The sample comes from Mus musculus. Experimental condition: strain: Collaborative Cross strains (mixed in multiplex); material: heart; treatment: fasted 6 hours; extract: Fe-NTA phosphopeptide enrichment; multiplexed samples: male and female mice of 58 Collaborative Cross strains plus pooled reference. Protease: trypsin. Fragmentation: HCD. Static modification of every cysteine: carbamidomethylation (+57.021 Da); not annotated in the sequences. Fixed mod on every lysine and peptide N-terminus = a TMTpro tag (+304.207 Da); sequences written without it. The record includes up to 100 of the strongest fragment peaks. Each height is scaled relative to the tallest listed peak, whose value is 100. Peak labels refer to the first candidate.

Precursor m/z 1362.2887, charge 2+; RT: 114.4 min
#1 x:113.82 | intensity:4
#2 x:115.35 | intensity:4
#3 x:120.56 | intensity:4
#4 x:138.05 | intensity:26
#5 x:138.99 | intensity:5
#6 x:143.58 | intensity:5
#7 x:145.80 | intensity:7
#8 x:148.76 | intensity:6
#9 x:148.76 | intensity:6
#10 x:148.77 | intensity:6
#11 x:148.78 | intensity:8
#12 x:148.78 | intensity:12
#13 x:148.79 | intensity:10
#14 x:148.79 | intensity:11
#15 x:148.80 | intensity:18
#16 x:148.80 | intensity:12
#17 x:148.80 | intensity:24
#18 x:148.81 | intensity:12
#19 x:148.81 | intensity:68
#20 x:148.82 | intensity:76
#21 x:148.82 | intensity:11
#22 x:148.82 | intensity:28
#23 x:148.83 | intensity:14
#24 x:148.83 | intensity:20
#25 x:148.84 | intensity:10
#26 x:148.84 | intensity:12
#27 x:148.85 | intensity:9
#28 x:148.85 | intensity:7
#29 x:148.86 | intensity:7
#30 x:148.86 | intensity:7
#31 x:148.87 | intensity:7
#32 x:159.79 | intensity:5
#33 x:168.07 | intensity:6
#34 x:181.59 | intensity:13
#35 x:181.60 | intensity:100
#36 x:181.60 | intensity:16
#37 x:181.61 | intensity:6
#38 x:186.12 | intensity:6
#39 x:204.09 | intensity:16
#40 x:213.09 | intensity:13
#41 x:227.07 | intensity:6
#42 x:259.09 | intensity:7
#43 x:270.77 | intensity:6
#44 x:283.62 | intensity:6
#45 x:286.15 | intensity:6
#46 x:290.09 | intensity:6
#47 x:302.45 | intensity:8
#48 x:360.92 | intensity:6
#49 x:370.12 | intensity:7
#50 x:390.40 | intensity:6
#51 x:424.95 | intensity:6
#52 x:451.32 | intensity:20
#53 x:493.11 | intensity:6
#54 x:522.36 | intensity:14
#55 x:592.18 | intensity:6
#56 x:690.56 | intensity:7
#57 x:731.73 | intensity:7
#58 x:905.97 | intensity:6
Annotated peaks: -
Possible sequences: unassigned
Measured neutral mass: 2722.563 Da